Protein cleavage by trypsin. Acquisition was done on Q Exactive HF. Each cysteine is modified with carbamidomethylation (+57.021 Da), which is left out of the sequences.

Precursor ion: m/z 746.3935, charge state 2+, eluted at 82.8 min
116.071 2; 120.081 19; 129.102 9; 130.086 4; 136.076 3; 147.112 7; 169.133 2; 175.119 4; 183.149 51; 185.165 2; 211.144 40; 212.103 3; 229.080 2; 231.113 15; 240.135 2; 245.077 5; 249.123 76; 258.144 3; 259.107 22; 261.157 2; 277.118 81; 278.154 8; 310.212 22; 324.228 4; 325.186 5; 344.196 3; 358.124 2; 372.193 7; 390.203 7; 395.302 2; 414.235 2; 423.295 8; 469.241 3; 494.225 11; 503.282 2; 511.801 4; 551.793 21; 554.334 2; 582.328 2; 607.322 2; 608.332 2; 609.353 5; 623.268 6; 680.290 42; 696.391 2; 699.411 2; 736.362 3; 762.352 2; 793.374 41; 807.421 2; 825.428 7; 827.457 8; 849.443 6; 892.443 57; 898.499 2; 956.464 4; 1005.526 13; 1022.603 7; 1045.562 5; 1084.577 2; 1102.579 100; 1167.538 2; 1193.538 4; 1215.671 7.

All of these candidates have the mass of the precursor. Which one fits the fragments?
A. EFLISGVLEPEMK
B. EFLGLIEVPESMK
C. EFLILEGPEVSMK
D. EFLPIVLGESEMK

Answer: D
Looking at matched b and y ions, we get 9 for A, 10 for B, 9 for C and 15 for D.

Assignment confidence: secure
Fragment matches: 1102.579 y10, 277.118 b2, 249.123 a2, 892.443 y8, 183.149 internal-LP-CO, 680.290 y6, 793.374 y7, 211.144 internal-LP, 310.212 internal-PIV, 259.107 b2-H2O, 551.793 y10²⁺, 120.081 F immonium, 1005.526 y9, 494.225 y4, 129.102 y1-H2O, 423.295 internal-LPIV, 278.154 y2, 372.193 b3-H2O, 390.203 b3, 147.112 y1, 1215.671 y11, 623.268 y5, 130.086 y1-NH3, 324.228 internal-LPI, 469.241 b4-H2O, 1084.577 y10-H2O, 582.328 b5-H2O, 608.332 y11²⁺, 699.411 b6
Looks chimeric with: FGLDATAVGDEGGFAPNILENK, 3+, precursor 745.70. Ions: 261.157 y2, 503.282 y4, 827.457 y7, 898.499 y8, 1045.562 y9